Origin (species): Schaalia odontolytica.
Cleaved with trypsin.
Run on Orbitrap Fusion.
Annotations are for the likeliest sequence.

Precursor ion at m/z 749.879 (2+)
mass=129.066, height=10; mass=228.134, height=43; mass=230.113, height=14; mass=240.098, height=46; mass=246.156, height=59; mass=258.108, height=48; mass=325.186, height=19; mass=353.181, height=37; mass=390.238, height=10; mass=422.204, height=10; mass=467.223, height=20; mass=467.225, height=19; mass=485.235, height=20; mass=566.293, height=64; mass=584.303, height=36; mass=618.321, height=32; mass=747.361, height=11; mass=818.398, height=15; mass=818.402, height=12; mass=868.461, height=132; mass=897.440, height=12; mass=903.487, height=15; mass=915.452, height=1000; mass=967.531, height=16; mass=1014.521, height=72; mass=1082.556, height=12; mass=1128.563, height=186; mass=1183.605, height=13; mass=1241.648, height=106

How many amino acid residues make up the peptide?
Number of residues: 14.

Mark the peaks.
246.156 y2, 618.321 y6, 747.361 y7, 818.402 y8, 915.452 y9, 1014.521 y10, 1128.563 y11, 1241.648 y12, 258.108 b2, 485.235 b4, 584.303 b5, 897.440 y9-H2O, 240.098 b2-H2O, 353.181 b3-H2O, 467.225 b4-H2O, 566.293 b5-H2O, 230.113 a2, 228.134 internal IN

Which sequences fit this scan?
#1 EQINVPAETVGDAR (confident, 99%)

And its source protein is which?
Elongation factor P (efp, A0A0V8RR09), residues 89 to 102.